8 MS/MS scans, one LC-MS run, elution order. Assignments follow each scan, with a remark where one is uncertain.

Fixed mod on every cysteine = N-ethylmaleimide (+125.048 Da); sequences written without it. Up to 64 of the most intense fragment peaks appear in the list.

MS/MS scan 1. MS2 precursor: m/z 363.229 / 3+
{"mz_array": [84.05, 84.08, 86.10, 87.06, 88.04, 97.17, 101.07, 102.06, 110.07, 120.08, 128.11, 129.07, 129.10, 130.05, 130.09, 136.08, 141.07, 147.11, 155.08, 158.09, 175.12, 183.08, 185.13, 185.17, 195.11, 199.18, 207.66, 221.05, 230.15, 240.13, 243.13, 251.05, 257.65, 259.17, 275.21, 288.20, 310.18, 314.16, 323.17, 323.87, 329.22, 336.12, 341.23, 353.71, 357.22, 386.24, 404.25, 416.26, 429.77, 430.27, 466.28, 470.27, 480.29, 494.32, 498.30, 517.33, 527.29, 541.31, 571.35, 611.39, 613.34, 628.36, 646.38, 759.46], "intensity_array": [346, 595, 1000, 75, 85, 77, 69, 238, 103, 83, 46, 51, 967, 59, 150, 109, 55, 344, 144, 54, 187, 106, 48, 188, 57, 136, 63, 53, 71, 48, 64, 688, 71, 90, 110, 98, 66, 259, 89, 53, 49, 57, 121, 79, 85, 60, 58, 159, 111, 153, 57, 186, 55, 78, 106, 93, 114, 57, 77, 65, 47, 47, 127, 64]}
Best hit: TKVLELEKK
How sure: very high
Identified fragments: 147.11: y1; 275.21: y2; 404.25: y3; 517.33: y4; 259.17: y4^2; 646.38: y5; 759.46: y6; 429.77: y7^2; 230.15: b2; 329.22: b3; 571.35: b5; 129.10: y1-H2O; 130.09: y1-NH3; 386.24: y3-H2O; 628.36: y5-H2O; 357.22: prec-H2O^3; 84.05: E-H2O immonium; 84.08: K-NH3 immonium; 86.10: L/I immonium; 102.06: E immonium

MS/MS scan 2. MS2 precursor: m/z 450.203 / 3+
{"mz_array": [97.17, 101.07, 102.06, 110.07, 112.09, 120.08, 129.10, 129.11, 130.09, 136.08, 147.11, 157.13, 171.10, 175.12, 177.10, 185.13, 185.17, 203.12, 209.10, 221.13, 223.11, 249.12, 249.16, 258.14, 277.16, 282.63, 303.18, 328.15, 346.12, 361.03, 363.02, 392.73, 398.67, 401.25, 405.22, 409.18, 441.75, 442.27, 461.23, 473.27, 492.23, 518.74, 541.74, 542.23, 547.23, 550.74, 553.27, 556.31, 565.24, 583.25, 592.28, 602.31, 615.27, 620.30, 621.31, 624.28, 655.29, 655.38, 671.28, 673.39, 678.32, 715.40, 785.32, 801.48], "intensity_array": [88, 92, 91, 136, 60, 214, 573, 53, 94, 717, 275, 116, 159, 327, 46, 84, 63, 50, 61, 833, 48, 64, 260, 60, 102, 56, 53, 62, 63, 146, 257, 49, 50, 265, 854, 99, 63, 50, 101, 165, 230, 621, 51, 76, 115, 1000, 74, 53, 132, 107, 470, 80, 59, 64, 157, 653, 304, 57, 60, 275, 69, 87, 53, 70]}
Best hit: TFDREM(+15.99)SYQR
How sure: very high
Identified fragments: 175.12: y1; 303.18: y2; 553.27: y4; 550.74: y8^2; 624.28: y9^2; 249.12: b2; 398.67: b6^2; 518.74: y8-CH4SO^2; 541.74: y8-H2O^2; 542.23: y8-NH3^2; 592.28: y9-CH4SO^2; 615.27: y9-H2O^2; 221.13: a2; 101.07: Q immonium; 102.06: E immonium; 112.09: R-NH3 immonium; 120.08: F immonium; 136.08: Y immonium

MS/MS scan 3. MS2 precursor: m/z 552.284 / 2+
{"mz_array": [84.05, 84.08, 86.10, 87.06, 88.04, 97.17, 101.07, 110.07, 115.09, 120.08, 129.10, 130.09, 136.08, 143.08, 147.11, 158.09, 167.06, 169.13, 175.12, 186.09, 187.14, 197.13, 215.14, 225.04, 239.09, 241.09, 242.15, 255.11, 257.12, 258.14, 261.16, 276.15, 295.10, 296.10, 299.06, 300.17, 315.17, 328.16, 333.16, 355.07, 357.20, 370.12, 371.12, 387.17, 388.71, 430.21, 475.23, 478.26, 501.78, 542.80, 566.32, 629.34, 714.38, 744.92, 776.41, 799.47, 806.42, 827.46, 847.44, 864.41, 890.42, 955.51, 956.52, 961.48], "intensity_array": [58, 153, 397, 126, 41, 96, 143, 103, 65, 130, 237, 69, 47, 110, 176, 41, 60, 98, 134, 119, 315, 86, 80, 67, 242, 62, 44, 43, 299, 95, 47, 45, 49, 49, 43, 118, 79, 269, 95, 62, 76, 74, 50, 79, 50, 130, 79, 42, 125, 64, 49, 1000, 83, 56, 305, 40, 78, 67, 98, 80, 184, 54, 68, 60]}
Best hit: AANAFPQGTAR
How sure: very high
Identified fragments: 175.12: y1; 629.34: y6; 315.17: y6^2; 776.41: y7; 388.71: y7^2; 847.44: y8; 961.48: y9; 143.08: b2; 257.12: b3; 328.16: b4; 475.23: b5; 158.09: y1-NH3; 115.09: a2; 300.17: a4; 333.16: int(NAF); 430.21: int(NAFP); 84.05: Q-NH3 immonium; 87.06: N immonium; 101.07: Q immonium; 120.08: F immonium

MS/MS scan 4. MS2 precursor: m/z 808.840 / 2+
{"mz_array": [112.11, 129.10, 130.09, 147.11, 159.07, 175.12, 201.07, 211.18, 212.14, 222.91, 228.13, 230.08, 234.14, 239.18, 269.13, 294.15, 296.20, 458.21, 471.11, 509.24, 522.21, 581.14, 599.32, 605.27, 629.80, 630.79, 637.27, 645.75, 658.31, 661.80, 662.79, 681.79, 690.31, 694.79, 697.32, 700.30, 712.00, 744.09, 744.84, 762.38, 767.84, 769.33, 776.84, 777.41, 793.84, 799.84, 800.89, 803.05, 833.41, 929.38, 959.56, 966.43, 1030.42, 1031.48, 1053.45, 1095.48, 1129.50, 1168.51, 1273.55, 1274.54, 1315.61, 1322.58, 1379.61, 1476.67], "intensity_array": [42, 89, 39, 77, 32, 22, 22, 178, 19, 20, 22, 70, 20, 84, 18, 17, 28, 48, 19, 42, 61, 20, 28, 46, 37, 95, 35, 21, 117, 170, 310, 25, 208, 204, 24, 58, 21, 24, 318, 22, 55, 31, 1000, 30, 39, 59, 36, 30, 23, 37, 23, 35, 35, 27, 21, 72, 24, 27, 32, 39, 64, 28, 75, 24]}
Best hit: LDDRVYAM(+15.99)DCM(+15.99)K
How sure: high
Identified fragments: 147.11: y1; 294.15: y2; 522.21: y3; 637.27: y9^2; 694.79: y10^2; 599.32: b5; 762.38: b6; 833.41: b7; 1095.48: b9; 129.10: y1-H2O; 130.09: y1-NH3; 458.21: y3-CH4SO; 605.27: y9-CH4SO^2; 662.79: y10-CH4SO^2; 1031.48: b9-CH4SO; 776.84: prec-CH4SO^2; 799.84: prec-H2O^2

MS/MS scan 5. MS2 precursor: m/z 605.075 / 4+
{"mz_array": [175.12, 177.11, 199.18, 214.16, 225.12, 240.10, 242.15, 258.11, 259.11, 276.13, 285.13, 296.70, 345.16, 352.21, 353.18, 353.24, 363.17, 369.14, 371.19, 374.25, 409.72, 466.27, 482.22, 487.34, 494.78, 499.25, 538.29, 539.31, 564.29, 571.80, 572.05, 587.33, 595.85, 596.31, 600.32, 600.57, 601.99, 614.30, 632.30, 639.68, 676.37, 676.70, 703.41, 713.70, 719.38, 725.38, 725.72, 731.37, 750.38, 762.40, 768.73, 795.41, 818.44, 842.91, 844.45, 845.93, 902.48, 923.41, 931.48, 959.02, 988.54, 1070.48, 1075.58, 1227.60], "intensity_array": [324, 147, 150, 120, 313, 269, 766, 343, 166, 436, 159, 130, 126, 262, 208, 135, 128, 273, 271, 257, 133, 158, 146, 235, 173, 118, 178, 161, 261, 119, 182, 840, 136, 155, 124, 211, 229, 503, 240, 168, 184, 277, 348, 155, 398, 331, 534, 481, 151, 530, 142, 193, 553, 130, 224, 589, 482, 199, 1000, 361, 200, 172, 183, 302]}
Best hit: LKQHLLSQELPEDWDKNPVK
How sure: low
Identified fragments: 1227.60: y10; 614.30: y10^2; 842.91: y14^2; 768.73: y19^3; 539.31: b9^2; 595.85: b10^2; 177.11: b3-NH3^2; 600.57: prec-H2O^4

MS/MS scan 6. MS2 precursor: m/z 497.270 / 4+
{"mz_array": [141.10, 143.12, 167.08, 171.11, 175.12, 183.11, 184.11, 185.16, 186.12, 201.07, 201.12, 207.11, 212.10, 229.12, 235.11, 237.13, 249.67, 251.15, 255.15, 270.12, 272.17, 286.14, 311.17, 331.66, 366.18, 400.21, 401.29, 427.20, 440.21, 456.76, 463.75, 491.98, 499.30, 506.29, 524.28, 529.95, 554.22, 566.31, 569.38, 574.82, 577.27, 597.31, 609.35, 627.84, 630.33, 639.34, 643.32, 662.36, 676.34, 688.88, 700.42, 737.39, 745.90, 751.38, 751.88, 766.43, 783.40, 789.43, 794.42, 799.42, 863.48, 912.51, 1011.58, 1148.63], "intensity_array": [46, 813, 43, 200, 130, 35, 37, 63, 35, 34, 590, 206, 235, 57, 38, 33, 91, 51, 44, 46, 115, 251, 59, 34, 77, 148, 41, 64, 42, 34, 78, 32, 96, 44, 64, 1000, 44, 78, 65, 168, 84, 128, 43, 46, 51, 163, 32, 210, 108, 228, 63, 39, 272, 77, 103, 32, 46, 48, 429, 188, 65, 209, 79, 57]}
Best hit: GLDIPNVEHVIHYQVPR
How sure: very high
Identified fragments: 175.12: y1; 272.17: y2; 186.12: y3^2; 499.30: y4; 662.36: y5; 799.42: y6; 400.21: y6^2; 912.51: y7; 456.76: y7^2; 1011.58: y8; 506.29: y8^2; 1148.63: y9; 574.82: y9^2; 639.34: y10^2; 688.88: y11^2; 745.90: y12^2; 794.42: y13^2; 529.95: y13^3; 171.11: b2; 286.14: b3; 255.15: y2-NH3; 566.31: y9-NH3^2; 630.33: y10-H2O^2; 143.12: a2; 184.11: int(PN-CO); 201.12: int(LD-CO); 212.10: int(PN); 229.12: int(LD); 237.13: int(HV); 251.15: int(IH); 311.17: int(PNV); 366.18: int(VEH); 440.21: int(DIPN); 577.27: int(PNVEH); 676.34: int(PNVEHV)

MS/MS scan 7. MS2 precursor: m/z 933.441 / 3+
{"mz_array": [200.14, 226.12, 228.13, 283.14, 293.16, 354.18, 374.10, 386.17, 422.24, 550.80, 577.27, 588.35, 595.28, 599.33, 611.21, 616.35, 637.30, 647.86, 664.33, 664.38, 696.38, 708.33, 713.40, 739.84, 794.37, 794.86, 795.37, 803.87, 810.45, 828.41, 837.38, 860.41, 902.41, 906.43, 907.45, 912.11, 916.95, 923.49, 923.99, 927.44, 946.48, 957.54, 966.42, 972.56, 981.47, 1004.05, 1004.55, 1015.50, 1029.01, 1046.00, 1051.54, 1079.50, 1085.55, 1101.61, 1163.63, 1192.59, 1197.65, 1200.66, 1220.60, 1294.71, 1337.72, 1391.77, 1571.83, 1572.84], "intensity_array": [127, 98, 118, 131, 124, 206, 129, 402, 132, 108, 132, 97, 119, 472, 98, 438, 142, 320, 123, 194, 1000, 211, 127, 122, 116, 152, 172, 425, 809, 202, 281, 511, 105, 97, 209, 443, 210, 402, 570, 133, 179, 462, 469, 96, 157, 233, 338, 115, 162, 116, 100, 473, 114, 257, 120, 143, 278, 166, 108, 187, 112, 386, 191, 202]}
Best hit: (-17.03)-QDM(+15.99)PSALHRVEGASQLLEEASDM(+15.99)LR
How sure: high
Identified fragments: 637.30: y5; 708.33: y6; 837.38: y7; 966.42: y8; 1079.50: y9; 1192.59: y10; 1029.01: y18^2; 1085.55: y19^2; 374.10: b3; 739.84: b14^2; 803.87: b15^2; 860.41: b16^2; 916.95: b17^2; 981.47: b18^2; 1046.00: b19^2; 1015.50: y9-CH4SO; 611.21: b6-H2O; 794.86: b15-H2O^2; 912.11: prec-CH4SO^3; 927.44: prec-H2O^3; 795.37: b15-H2O^2 M+1

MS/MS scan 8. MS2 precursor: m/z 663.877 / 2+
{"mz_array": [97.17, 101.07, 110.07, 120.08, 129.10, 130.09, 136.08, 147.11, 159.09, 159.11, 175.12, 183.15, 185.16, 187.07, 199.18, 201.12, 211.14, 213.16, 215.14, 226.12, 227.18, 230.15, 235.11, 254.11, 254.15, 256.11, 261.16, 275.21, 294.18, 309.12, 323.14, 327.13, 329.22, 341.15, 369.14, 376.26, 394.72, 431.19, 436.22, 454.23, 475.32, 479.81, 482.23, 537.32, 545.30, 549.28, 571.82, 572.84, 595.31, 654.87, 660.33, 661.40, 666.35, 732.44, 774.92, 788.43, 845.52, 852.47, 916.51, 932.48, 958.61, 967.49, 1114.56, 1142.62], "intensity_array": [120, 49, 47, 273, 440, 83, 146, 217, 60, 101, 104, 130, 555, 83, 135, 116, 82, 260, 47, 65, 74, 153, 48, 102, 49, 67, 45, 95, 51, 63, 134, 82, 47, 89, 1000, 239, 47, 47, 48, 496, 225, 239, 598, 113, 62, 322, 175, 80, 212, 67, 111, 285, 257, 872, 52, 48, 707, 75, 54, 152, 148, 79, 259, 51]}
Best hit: (-17.03)-QAADIIAWVTKK
How sure: very high
Identified fragments: 147.11: y1; 275.21: y2; 376.26: y3; 475.32: y4; 661.40: y5; 732.44: y6; 845.52: y7; 958.61: y8; 479.81: y8^2; 537.32: y9^2; 572.84: y10^2; 254.11: b3; 369.14: b4; 482.23: b5; 595.31: b6; 666.35: b7; 129.10: y1-H2O; 130.09: y1-NH3; 226.12: a3; 341.15: a4; 454.23: a5; 654.87: prec-H2O^2; 187.07: int(AD); 199.18: int(II-CO); 201.12: int(VT); 227.18: int(II); 230.15: int(TK); 329.22: int(VTK); 101.07: Q immonium; 159.09: W immonium

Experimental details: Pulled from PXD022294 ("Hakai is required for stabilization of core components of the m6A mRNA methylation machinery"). Derived from Drosophila melanogaster. Sample conditions: strain: S2R+; material: cells; genotype: control knockdown (lacZ dsRNA). Digest: trypsin. Fragmentation by HCD; spectra measured on Q Exactive Plus.